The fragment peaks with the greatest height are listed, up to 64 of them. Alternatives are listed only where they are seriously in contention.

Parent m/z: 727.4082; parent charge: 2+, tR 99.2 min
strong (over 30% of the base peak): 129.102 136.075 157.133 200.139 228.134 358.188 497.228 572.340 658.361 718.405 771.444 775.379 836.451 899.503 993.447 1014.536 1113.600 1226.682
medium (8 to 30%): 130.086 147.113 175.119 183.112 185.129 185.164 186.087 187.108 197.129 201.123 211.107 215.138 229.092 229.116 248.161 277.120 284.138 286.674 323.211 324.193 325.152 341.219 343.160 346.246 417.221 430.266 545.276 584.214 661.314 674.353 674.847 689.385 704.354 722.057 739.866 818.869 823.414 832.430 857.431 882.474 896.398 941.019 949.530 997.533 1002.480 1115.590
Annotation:
| m/z | ion |
|---|---|
| 175.119 | y1 |
| 200.139 | a2 |
| 211.107 | b2-NH3 |
| 228.134 | b2 |
| 323.211 | b3-H2O |
| 324.193 | b3-NH3 |
| 341.219 | b3 |
| 343.160 | internal-VDQ |
| 417.221 | y4 |
| 545.276 | y5 |
| 658.361 | y6 |
| 718.405 | p-H2O++ |
| 771.444 | y7 |
| 882.474 | y8-NH3 |
| 899.503 | y8 |
| 1014.536 | y9 |
| 1113.600 | y10 |
| 1226.682 | y11 |
Hits:
1. QVIVDQLLQGQGR - secure
Modified residues: none | Chemical formula: C62H108N20O20 | Bond coverage: 9 of 12 | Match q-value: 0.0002 | Source protein: Peptide ABC transporter substrate-binding protein (ABID13_002484, A0AA41FJP8) | Location: 344-356 | Species: Enterocloster citroniae | Neutral mass: 1452.802 Da

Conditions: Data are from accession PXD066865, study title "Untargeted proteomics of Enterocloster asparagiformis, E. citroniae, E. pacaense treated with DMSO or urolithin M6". Recorded for this sample: material: cell lysate; treatment: vehicle (DMSO); time: 4 h. Proteins were proteolysed with trypsin. Instrument: Orbitrap Fusion.